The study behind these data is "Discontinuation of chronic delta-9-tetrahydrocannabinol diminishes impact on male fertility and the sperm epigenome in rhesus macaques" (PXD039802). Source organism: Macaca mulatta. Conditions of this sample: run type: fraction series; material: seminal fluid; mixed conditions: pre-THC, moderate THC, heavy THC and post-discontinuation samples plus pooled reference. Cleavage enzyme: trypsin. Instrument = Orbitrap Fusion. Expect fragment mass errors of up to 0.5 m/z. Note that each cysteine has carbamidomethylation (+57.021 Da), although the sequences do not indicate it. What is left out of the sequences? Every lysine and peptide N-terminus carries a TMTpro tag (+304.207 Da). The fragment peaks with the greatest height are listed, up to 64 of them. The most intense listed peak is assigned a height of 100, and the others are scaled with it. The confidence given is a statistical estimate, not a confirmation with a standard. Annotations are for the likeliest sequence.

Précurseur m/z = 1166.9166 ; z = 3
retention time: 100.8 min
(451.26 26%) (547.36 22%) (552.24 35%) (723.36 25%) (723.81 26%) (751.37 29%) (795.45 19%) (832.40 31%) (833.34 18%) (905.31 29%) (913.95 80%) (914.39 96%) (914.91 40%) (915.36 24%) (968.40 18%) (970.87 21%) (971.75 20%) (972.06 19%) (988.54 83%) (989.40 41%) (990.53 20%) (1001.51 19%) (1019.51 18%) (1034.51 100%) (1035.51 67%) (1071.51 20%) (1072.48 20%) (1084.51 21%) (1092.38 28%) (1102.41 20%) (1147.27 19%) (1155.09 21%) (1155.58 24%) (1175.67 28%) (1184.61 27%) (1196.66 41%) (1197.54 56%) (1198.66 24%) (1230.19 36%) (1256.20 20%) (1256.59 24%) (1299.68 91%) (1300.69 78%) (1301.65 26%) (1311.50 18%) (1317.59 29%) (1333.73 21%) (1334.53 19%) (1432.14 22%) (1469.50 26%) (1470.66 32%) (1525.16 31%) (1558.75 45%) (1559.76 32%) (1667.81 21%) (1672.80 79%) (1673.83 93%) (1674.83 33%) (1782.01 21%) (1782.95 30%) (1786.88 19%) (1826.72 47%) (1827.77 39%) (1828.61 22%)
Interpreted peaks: 451.26 -> y1 | 751.37 -> y3 | 1196.66 -> y7 | 1311.50 -> y8 | 1469.50 -> y10 | 1826.72 -> y13 | 914.39 -> y13^2+ | 970.87 -> y14^2+ | 1092.38 -> y16^2+ | 1256.20 -> y19^2+ | 832.40 -> b6 | 988.54 -> b8 | 723.36 -> b12^2+ | 1558.75 -> b13 | 1672.80 -> b14 | 1432.14 -> b25^2+ | 1525.16 -> b26^2+ | 1299.68 -> b11-NH3 | 905.31 -> y13-NH3^2+ or y13-H2O^2+ | 833.34 -> b6 M+1 | 989.40 -> b8 M+1 | 1300.69 -> b11-NH3 M+1 | 1559.76 -> b13 M+1 | 1673.83 -> b14 M+1 | 1827.77 -> y13 M+1
Proposed peptide: SGVNVAGVSLQELNPEMGTDNDSENWK 0.90
Precursor mass error: +1.4 ppm; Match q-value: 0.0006; Specificity: one end was not made by the enzyme; Order taken from the database: S1-A6, G7-V8, S9-Q11, P15-M17, G18-T19, N21-E24